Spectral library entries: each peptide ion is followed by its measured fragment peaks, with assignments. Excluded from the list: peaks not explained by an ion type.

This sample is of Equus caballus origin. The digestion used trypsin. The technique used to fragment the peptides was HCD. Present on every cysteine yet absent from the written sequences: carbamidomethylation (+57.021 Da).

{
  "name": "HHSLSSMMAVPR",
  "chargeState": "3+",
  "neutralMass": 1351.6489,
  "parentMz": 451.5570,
  "msms": [[143.118, 104, "internal AV-CO"], [158.092, 118, "y1-NH3"], [171.113, 75, "internal AV"], [173.129, 125, "internal SL-CO"], [175.119, 489, "y1"], [183.114, 136, "internal SL-H2O"], [201.125, 84, "internal SL"], [203.085, 95, "internal MA"], [225.099, 120, "internal HS"], [247.130, 112, "a2"], [255.146, 699, "y2-NH3"], [272.171, 516, "y2"], [272.637, 108, "b5-H2O++"], [275.126, 631, "b2"], [325.159, 96, "b6++"], [362.159, 155, "b3"], [371.241, 338, "y3"], [442.278, 999, "y4"], [475.244, 111, "b4"], [544.264, 176, "b5-H2O"], [562.282, 220, "b5"], [573.318, 998, "y5"], [631.294, 278, "b6-H2O"], [649.304, 166, "b6"], [762.339, 122, "b7-H2O"], [780.346, 108, "b7"]]
}
Probability correct: 0.99

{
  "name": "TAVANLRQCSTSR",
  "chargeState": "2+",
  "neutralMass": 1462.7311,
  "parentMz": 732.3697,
  "msms": [[158.092, 130, "y1-NH3"], [171.113, 116, "internal AV"], [173.092, 999, "b2"], [175.119, 607, "y1"], [186.088, 64, "internal AN"], [245.125, 98, "y2-NH3"], [262.151, 66, "y2"], [272.160, 375, "b3"], [285.156, 100, "internal VAN"], [343.198, 66, "b4"], [363.199, 45, "y3"], [398.239, 50, "internal VANL"], [440.215, 44, "b5-NH3"], [450.232, 81, "y4"], [588.279, 52, "y10-NH3++"], [596.802, 47, "y10++"], [610.261, 138, "y5"], [646.332, 48, "y11++"], [721.294, 49, "y6-NH3"], [723.369, 280, "p-H2O++"], [726.427, 67, "b7"], [738.321, 271, "y6"], [877.394, 307, "y7-NH3"], [1014.513, 44, "b9"], [1101.545, 81, "b10"], [1104.526, 329, "y9-NH3"], [1174.602, 54, "a11"], [1175.562, 622, "y10-NH3"], [1202.596, 71, "b11"], [1261.631, 77, "a12"], [1262.640, 83, "a12 isotope"], [1271.607, 44, "b12-H2O"], [1274.630, 146, "y11-NH3"], [1289.631, 88, "b12"]]
}
Probability correct: 0.99

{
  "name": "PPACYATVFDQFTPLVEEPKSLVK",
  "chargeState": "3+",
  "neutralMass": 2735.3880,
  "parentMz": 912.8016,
  "msms": [[195.114, 79, "b2"], [201.124, 195, "internal TV"], [211.144, 390, "internal PL"], [216.098, 225, "internal DQ-CO"], [226.155, 505, "internal PK"], [229.118, 79, "internal VE"], [235.109, 72, "internal YA"], [244.092, 195, "internal DQ"], [246.182, 102, "y2"], [249.124, 105, "internal FT"], [263.103, 363, "internal FD"], [266.151, 130, "b3"], [310.213, 129, "internal PLV"], [312.193, 71, "internal TPL"], [391.162, 181, "internal FDQ"], [426.182, 136, "b4"], [426.272, 74, "internal PKSL"], [439.255, 100, "internal PLVE"], [446.298, 121, "y4"], [525.342, 269, "internal PKSLV"], [561.250, 104, "a5"], [568.300, 175, "internal PLVEE"], [589.245, 155, "b5"], [619.873, 272, "y11++"], [660.281, 297, "b6"], [671.454, 542, "y6"], [743.316, 324, "b7-H2O"], [761.329, 481, "b7"], [800.492, 157, "y7"], [832.403, 105, "a8"], [842.386, 245, "b8-H2O"], [860.399, 908, "b8"], [929.533, 303, "y8"], [1007.468, 294, "b9"], [1028.603, 329, "y9"], [1122.493, 533, "b10"], [1238.738, 999, "y11"], [1250.555, 278, "b11"], [1339.800, 166, "y12"], [1480.675, 83, "b13-H2O"]]
}
Probability correct: 0.99